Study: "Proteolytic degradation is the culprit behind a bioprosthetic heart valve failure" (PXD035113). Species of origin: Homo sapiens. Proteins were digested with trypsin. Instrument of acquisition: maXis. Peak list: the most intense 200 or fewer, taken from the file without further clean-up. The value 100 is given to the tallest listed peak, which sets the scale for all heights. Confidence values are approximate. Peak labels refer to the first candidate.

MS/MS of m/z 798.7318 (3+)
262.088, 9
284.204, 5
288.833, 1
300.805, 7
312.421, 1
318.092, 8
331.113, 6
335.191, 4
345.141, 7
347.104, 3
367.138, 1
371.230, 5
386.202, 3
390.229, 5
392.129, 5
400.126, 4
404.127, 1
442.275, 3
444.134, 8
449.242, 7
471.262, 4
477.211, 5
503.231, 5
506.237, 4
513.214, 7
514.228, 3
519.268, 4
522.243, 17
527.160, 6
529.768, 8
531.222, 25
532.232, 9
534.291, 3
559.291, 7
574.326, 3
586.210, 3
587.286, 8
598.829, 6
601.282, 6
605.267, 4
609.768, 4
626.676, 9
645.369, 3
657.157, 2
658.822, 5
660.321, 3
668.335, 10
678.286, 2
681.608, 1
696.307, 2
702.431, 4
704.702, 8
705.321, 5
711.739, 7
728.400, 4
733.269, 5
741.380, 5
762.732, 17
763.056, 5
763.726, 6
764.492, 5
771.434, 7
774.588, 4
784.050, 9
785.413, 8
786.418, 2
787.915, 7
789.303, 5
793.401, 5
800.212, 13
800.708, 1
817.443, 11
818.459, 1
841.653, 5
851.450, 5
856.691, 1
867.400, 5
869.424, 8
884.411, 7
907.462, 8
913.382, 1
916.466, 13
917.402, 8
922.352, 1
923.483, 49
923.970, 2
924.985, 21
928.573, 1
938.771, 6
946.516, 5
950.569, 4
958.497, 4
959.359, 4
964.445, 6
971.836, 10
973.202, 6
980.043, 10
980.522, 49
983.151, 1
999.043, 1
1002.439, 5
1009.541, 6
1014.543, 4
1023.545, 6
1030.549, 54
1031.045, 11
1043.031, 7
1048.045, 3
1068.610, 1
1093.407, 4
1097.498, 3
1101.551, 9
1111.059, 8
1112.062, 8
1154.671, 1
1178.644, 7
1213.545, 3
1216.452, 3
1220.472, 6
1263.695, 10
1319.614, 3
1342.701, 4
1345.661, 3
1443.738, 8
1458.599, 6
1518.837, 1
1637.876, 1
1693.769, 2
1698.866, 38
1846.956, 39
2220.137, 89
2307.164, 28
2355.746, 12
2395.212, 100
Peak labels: y3-H2O 386.20; int. C[+57.0215]TLF 522.24; b5-H2O 531.22; y9(2+) 534.29; y5 574.33; b6-H2O 678.29; b6 696.31; y6 702.43; y12(2+) 728.40; y7 817.44; b8-NH3 922.35; y15(2+) 923.48; y16(2+) 980.04; y17(2+) 1030.55; y17(2+) 13C 1031.05; y18-H2O(2+) 1101.55; y10-NH3 1178.64; y11 1342.70; y14 1698.87; y18 2220.14; y19 2307.16
Likeliest peptide: SSC[+57.0215]TLFQDIFQHLDKAVEQK, 90%
Share of listed intensity explained: 33%; Backbone bonds with an ion: 12 of 19; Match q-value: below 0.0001; Source protein: Multiple inositol polyphosphate phosphatase 1 (MINPP1, Q9UNW1); Observed mass: 2393.174 Da; Order taken from the database: Q7-D8, F10-Q11, H12-L13, A16-K20